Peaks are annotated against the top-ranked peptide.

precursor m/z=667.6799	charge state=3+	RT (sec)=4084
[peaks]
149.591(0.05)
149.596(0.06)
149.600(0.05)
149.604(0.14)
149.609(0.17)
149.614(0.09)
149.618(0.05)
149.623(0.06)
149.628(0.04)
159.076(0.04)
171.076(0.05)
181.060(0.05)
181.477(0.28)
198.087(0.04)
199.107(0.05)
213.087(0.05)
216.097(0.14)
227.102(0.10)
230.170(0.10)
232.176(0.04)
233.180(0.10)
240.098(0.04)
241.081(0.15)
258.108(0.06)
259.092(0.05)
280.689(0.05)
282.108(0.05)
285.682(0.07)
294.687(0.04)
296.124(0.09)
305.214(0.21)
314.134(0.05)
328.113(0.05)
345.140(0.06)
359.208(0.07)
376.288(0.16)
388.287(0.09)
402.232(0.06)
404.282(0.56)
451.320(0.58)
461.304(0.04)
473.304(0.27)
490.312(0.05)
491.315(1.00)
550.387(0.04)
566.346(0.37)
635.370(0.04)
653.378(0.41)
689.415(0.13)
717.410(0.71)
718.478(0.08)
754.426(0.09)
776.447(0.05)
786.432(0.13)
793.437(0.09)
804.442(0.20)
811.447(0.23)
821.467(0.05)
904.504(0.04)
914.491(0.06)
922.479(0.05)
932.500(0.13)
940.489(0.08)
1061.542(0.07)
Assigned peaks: 451.32 [y1+ +K(tmtpro)], 566.35 [y2+ +D], 653.38 [y3+ +S], 754.43 [y4+ +T], 811.45 [y5+ +G], 940.49 [y6+ +E], 404.28 [b1+ +(tmtpro)-V], 491.32 [b2+ +S], 717.41 [b4+ +PE], 804.44 [b5+ +S], 932.50 [b6+ +Q], 1061.54 [b7+ +E], 635.37 [y3-H2O+], 793.44 [y5-H2O+], 922.48 [y6-H2O+], 473.30 [b2-H2O+], 786.43 [b5-H2O+], 914.49 [b6-H2O+], 376.29 [a1+], 689.42 [a4+], 776.45 [a5+], 904.50 [a6+], 159.08 [internal GT], 198.09 [internal SQ-H2O], 199.11 [internal PE-CO], 216.10 [internal SQ], 227.10 [internal PE], 240.10 [internal QE-H2O], 241.08 [internal EE-H2O], 258.11 [internal QE], 259.09 [internal EE], 296.12 [internal SPE-H2O], 314.13 [internal SPE], 345.14 [internal ESQ], 305.21 [whole tag]
Hits:
1) (tmtpro)-VSPESQEEGTSDK(tmtpro), 0.99
Monoisotopic mass: 2000.0195 Da
Precursor mass error: -0.8 ppm
Explained intensity: 76%
Bond coverage: 11 of 12
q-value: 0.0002
Taxon: Mus musculus
Observed mass: 2000.018 Da
Residues the ladder does not order: P3-E4

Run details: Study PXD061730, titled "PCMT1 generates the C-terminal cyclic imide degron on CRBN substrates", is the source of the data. The study covers Homo sapiens and Mus musculus. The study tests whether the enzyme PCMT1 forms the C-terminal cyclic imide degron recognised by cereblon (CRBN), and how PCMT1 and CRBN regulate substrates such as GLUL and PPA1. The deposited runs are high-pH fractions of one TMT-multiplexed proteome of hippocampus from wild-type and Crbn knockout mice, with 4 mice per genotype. Conditions of this sample: run type: fraction series; material: hippocampus; tmt channels: wild type and Crbn knockout mice (4 each); fraction: 4. Proteins were proteolysed with trypsin. These are HCD spectra acquired on Orbitrap Eclipse.